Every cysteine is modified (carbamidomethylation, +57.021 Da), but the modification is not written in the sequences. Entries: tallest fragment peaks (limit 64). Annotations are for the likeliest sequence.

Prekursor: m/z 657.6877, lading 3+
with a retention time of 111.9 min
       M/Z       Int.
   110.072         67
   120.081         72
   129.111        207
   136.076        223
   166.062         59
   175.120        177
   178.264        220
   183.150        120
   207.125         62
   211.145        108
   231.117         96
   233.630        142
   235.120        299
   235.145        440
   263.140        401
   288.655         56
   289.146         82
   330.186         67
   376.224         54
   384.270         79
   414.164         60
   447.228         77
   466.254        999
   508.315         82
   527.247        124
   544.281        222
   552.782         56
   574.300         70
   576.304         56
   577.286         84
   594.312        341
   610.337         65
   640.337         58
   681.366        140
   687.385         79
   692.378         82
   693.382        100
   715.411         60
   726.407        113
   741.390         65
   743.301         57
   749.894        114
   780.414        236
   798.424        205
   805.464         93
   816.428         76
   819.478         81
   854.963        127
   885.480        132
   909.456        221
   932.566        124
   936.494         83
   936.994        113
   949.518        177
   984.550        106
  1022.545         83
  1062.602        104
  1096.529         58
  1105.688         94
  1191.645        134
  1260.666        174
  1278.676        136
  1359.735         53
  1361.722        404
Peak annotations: 175.12: y1, 466.25: y4, 233.63: y4²⁺, 594.31: y5, 693.38: y6, 780.41: y7, 909.46: y8, 1022.55: y9, 1361.72: y12, 681.37: y12²⁺, 749.89: y13²⁺, 798.42: y14²⁺, 854.96: y15²⁺, 936.49: y16²⁺, 263.14: b2, 376.22: b3, 610.34: b5, 949.52: b8, 1062.60: b9, 1191.65: b10, 1278.68: b11, 577.29: y5-NH3, 289.15: y5-NH3²⁺, 1260.67: b11-H2O, 1359.74: b12-H2O, 235.15: a2, 183.15: internal-LP-CO, 207.13: internal-PH-CO, 211.15: internal-LP, 235.12: internal-PH, 574.30: internal-PHPEI, 687.39: internal-PHPEIL, 110.07: imm H, 136.08: imm Y, 936.99: y16²⁺ isotope
Sequence: VYLPHPEILESVQPGHR
Match confidence: confident, 99%
Modified residues: none; Formula: C90H139N25O25; Theoretical neutral mass: 1970.0374 Da; Precursor mass error: +2.0 ppm; Matched intensity: 70%; From protein: Pyruvate kinase (pykA, Q2K4D8); Observed mass: 1970.041 Da; Order not shown by the fragments: P6-I8, P14-H16

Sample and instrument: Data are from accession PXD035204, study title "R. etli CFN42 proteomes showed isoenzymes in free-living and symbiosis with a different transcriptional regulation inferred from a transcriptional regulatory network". The biological material was derived from Rhizobium etli CFN 42. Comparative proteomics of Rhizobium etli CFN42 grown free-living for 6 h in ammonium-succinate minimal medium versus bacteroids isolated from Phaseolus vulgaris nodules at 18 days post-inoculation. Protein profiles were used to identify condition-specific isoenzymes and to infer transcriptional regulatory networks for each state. Recorded for this sample: strain: CFN42; material: free-living cells; setting: free-living culture; time: 6 h growth; medium: minimal medium with ammonium chloride and succinate. Cleavage enzyme: trypsin. Fragmentation was carried out by HCD, with LTQ as the instrument.